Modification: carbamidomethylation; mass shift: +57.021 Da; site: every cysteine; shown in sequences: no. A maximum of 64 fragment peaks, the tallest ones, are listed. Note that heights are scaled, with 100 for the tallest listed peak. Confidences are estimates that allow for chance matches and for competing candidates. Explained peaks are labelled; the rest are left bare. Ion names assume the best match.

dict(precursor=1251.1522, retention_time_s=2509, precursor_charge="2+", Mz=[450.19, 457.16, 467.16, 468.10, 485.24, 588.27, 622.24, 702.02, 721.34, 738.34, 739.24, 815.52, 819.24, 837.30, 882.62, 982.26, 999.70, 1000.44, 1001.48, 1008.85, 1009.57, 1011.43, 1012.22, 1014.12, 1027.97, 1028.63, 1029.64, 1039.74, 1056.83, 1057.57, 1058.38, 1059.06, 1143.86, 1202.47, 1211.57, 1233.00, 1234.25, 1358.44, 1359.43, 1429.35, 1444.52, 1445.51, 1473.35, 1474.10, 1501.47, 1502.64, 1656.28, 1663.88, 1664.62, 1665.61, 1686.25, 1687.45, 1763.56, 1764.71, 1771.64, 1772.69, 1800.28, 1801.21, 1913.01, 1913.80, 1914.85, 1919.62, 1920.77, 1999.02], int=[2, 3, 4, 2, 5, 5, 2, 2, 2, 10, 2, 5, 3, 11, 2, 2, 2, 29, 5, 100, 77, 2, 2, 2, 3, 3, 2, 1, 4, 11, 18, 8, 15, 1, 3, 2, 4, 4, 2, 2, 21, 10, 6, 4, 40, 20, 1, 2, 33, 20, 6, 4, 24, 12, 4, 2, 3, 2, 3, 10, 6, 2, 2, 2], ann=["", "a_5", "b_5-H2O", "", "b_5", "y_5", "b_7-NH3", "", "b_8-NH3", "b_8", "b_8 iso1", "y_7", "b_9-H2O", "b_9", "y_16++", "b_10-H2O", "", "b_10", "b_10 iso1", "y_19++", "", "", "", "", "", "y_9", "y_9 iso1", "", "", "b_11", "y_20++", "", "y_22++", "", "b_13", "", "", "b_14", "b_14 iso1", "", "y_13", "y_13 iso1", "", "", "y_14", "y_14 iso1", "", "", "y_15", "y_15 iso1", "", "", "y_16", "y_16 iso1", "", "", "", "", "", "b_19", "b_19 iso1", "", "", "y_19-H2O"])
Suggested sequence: SQGLVPGVVYGPGFDNVNIQVDAR [99%]
Mass error: +7.5 ppm; Cleavages seen: 12 of 23; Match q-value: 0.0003; Protein match: Large ribosomal subunit protein bL25 (rplY, B2UL21); Protein positions: 24-47; Species: Akkermansia muciniphila; Stretches of unproven order: S1-Q2, G3-L4, P6-V8, P12-G13, N16-V17, N18-I19, Q20-R24

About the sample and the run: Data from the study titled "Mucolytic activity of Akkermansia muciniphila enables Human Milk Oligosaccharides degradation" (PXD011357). Sample source (organism): Akkermansia muciniphila ATCC BAA-835. The sample: strain: Muc T (ATCC BAA-835); material: cells; genotype: wild type; medium: basal medium with 0.5% purified mucin; time: 15 h. Proteolysis: trypsin. The fragmentation method was CID, and the measurements were made on LTQ Orbitrap. Low-resolution MS/MS; allow 0.5 m/z on fragment masses.